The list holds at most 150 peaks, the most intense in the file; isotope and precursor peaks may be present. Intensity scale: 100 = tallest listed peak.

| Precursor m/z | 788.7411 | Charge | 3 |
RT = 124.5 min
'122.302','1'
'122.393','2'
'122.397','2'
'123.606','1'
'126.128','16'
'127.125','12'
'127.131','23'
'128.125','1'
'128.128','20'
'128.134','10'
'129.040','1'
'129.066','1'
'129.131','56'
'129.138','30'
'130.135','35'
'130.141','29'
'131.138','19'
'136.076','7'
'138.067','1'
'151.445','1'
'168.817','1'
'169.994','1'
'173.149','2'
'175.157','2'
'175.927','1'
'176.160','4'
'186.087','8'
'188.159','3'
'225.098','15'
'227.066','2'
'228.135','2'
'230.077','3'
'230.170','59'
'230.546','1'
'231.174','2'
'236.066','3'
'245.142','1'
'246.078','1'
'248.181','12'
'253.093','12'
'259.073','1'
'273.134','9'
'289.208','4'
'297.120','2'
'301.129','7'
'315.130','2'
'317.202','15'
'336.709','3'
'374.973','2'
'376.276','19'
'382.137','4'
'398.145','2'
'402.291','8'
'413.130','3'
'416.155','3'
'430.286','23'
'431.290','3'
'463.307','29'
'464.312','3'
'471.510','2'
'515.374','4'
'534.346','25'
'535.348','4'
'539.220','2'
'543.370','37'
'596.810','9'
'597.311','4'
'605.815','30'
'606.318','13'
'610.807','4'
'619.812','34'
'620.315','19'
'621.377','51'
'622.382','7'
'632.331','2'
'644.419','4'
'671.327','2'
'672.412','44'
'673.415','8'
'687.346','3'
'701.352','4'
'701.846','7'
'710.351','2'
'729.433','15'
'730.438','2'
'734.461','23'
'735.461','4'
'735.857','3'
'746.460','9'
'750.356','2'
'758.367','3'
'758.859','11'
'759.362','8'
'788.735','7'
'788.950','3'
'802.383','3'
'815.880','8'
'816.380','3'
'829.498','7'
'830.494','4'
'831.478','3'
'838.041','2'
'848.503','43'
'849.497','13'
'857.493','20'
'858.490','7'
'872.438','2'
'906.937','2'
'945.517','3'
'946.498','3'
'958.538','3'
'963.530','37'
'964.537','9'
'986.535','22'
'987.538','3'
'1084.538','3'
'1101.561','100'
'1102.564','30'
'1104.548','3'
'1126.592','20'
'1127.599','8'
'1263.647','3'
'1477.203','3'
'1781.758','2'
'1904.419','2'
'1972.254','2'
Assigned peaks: 376.28 [y1 +K(+229.16)] | 463.31 [y2 +S] | 534.35 [y3 +A] | 621.38 [y4 +S] | 734.46 [y5 +L] | 848.50 [y6 +N] | 963.53 [y7 +N(+0.98)] | 1126.59 [y8 +Y] | 1263.65 [y9 +H] | 632.33 [y9 2+] | 317.20 [b1 +(+229.16)-S] | 430.29 [b2 +L] | 543.37 [b3 +L] | 672.41 [b4 +E] | 729.43 [b5 +G] | 857.49 [b6 +Q] | 986.54 [b7 +E] | 1101.56 [b8 +D] | 619.81 [b9 2+ +H] | 701.35 [b10 2+ +Y] | 758.86 [b11 2+ +N(+0.98)] | 815.88 [b12 2+ +N] | 831.48 [y6-NH3] | 945.52 [y7-H2O] | 946.50 [y7-NH3] | 1084.54 [b8-NH3] | 610.81 [b9-H2O 2+] | 906.94 [b14-H2O 2+] | 289.21 [a1] | 402.29 [a2] | 515.37 [a3] | 644.42 [a4] | 829.50 [a6] | 958.54 [a7] | 788.74 [precursor 3+] | 186.09 [int GQ] | 225.10 [int DH-CO] | 228.14 [int NL] | 230.08 [int N(+0.98)N] | 253.09 [int DH] | 273.13 [int HY-CO] | 297.12 [int EGQ-H2O] | 301.13 [int HY] | 315.13 [int EGQ] | 382.14 [int EDH] | 416.16 [int DHY] | 136.08 [immonium Y] | 230.17 [tag ion] | 126.13 [reporter] | 127.13 [reporter] | 127.13 [reporter] | 128.13 [reporter] | 128.13 [reporter] | 128.13 [reporter] | 129.13 [reporter] | 129.14 [reporter] | 130.14 [reporter] | 130.14 [reporter] | 131.14 [reporter] | 231.17 [tag ion 13C] | 431.29 [b2 13C] | 464.31 [y2 13C] | 535.35 [y3 13C] | 620.32 [b9 2+ 13C] | 622.38 [y4 13C] | 673.42 [b4 13C] | 730.44 [b5 13C] | 735.46 [y5 13C] | 759.36 [b11 2+ 13C] | 816.38 [b12 2+ 13C] | 830.49 [a6 13C] | 858.49 [b6 13C] | 964.54 [y7 13C] | 987.54 [b7 13C] | 1102.56 [b8 13C] | 1127.60 [y8 13C]
Assignment: (+229.16)-SLLEGQEDHYN(+0.98)NLSASK(+229.16)
Estimated confidence: 98%
PTMs: a TMT 6/10/11-plex tag on the N-terminus, deamidation on N11 and a TMT 6/10/11-plex tag on K17; Mass error: +0.2 ppm; Matched intensity: 86%; Cleavages seen: 16 of 16; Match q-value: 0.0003; Protein: Keratin, type I cytoskeletal 19 (KRT19, P08727)

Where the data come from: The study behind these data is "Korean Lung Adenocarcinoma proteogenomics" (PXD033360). The sample was prepared from Homo sapiens. Recorded for this sample: material: lung tissue; clinical group: never-smoker lung adenocarcinoma without EGFR or ALK alteration; extract: tryptic peptides, high-pH reversed-phase fraction, global proteome; fraction: 4. Peptides were produced with trypsin as the protease. Acquisition details: instrument Q Exactive, fragmentation HCD.